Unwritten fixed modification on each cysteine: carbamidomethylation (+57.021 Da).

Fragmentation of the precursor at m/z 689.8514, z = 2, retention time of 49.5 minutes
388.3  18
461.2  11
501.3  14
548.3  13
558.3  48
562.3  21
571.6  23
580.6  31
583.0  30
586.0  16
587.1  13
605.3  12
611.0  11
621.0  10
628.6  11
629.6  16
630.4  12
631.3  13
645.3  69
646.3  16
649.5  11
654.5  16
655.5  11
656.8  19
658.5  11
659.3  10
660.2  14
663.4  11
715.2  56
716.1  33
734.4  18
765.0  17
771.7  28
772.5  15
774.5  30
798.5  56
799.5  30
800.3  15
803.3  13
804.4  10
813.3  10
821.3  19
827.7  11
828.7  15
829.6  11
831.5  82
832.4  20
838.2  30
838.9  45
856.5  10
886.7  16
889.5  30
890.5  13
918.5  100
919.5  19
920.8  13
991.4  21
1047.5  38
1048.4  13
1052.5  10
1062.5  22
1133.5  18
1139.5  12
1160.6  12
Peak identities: 918.5 y10, 831.5 y9, 645.3 y7, 558.3 y6, 1047.5 y11, 580.6 y12++, 774.5 y8, 1062.5 b11, 991.4 b10, 832.4 y9 M+1, 919.5 y10 M+1, 821.3 b8, 388.3 y4, 1133.5 b12, 734.4 b7, 654.5 y13++, 646.3 y7 M+1, 501.3 y5, 548.3 b5, 1048.4 y11 M+1, 803.3 b8-H2O, 1160.6 y12, 605.3 b6, 461.2 b4
What it could be:
#1 AFLESGESGLAAAR - 0.99
Elemental formula: C59H95N17O21; Precursor mass error: -0.4 ppm; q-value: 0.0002; From protein: Fumarylacetoacetate hydrolase domain containing 2A (FAHD2A, A0A8V0ZDH7); Precursor neutral mass: 1377.688 Da; Residues whose order the peaks leave open: A13-R14

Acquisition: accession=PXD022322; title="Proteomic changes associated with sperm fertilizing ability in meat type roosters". Source organism: Gallus gallus. Sample conditions: material: spermatozoa. Protein cleavage by trypsin. The mass spectrometer used for acquisition was LTQ Orbitrap Velos. MS2 resolution: low (0.5 m/z tolerance).